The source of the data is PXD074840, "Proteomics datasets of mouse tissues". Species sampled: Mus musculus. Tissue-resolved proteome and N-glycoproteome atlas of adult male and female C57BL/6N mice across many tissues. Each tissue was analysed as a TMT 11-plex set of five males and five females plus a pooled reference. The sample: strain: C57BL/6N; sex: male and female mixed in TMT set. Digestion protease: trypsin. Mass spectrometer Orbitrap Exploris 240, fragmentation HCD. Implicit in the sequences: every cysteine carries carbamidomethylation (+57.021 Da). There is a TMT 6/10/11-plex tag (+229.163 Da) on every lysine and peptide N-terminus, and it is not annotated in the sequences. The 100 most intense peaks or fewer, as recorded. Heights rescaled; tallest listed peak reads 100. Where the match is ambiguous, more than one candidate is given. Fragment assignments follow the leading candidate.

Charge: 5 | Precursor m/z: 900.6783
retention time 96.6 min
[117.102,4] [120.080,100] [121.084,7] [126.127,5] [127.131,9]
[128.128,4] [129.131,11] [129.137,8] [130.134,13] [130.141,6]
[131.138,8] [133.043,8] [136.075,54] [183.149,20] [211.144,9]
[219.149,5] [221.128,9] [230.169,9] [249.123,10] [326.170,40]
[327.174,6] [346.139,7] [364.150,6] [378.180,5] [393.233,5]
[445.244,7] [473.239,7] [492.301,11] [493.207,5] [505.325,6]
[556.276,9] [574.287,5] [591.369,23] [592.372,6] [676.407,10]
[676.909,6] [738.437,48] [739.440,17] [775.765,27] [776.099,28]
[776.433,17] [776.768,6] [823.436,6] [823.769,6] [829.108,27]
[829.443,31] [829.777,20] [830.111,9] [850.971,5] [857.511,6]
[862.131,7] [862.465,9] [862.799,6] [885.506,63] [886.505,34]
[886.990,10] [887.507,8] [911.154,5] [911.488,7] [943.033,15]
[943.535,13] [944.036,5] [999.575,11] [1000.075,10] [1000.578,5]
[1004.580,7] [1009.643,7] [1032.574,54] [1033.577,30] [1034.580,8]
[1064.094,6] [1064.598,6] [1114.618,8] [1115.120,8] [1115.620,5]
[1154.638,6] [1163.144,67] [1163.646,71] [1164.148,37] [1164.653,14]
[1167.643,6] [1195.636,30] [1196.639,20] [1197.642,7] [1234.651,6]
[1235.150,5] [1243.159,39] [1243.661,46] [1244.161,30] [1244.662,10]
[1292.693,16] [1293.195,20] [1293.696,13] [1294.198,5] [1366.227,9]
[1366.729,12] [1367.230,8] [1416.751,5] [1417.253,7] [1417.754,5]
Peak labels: 120.080 [immonium F]; 1163.646 [y16++ 13C]; 1163.144 [y16++]; 885.506 [b5]; 136.075 [immonium Y]; 1032.574 [b6]; 738.437 [b4]; 1243.661 [y17++ 13C]; 326.170 [int(PLD)]; 1243.159 [y17++]; 1164.148 [y16++ 13C2]; 886.505 [b5 13C]; 829.443 [y17+++ 13C]; 1033.577 [b6 13C]; 1195.636 [b7]; 1244.161 [y17++ 13C2]; 776.099 [y16+++ 13C]; 775.765 [y16+++]; 829.108 [y17+++]; 591.369 [b3]; 183.149 [int(PL-CO)]; 1196.639 [b7 13C]; 829.777 [y17+++ 13C2]; 739.440 [b4 13C]; 776.433 [y16+++ 13C2]; 1292.693 [b8]; 943.033 [y12++]; 1164.653 [y16++ 13C3]; 130.134 [reporter ion]; 1293.696 [b8 13C]; 943.535 [y12++ 13C]; 1366.729 [y19++ 13C]; 129.131 [reporter ion]; 492.301 [b2]; 999.575 [y13++]; 1000.075 [y13++ 13C]; 1244.662 [y17++ 13C3]; 676.407 [y7++]; 249.123 [int(FT)]; 1366.227 [y19++]; 211.144 [int(PL)]; 830.111 [y17+++ 13C3]; 230.169 [cleaved tag]; 127.131 [reporter ion]; 221.128 [int(FT-CO)]; 862.465 [y18+++ 13C]; 133.043 [immonium C(cam)]; 1115.120 [y15++ 13C]; 129.137 [reporter ion]; 1367.230 [y19++ 13C2]; 131.138 [reporter ion]; 1034.580 [b6 13C2]; 887.507 [b5 13C2]; 1114.618 [y15++]; 346.139 [int(DFT-H2O)]; 1009.643 [y4]; 121.084 [immonium F 13C]; 1004.580 [a6]; 1417.253 [y20++ 13C]; 862.131 [y18+++]; 473.239 [int(PLDF)]; 1197.642 [b7 13C2]; 911.488 [y19+++ 13C]; 857.511 [a5]; 676.909 [y7++ 13C]; 1064.598 [y14++ 13C]; 130.141 [reporter ion]; 592.372 [b3 13C]; 1154.638 [y16-NH3++]; 862.799 [y18+++ 13C2]; 364.150 [int(DFT)]; 327.174 [int(PLD) 13C]; 1167.643 [a7]; 1064.094 [y14++]; 1234.651 [y17-NH3++]; 776.768 [y16+++ 13C3]; 505.325 [y4++]; 393.233 [b1]; 1115.620 [y15++ 13C2]; 850.971 [y10++]; 574.287 [int(PLDFT)]; 1417.754 [y20++ 13C2]; 944.036 [y12++ 13C2]; 1416.751 [y20++]; 126.127 [reporter ion]; 1000.578 [y13++ 13C2]; 911.154 [y19+++]; 1235.150 [y17-NH3++ 13C]; 128.128 [reporter ion]
Peptide: YVVFFFYPLDFTFVCPTEIIAFSDRADEFKK
Probability: 99%
Lower-ranked matches: none found
Monoisotopic mass: 4498.3572 Da
Precursor mass error: -0.5 ppm
Share of listed intensity explained: 95%
Bonds covered: 20 of 30
Protein match: Peroxiredoxin-1 (Prdx1, P35700)
Protein positions: 38-68
Species: Mus musculus
Measured neutral mass: 4498.355 Da
Order not shown by the fragments: L9-F11, I20-A21, F22-D24, R25-D27, E28-K31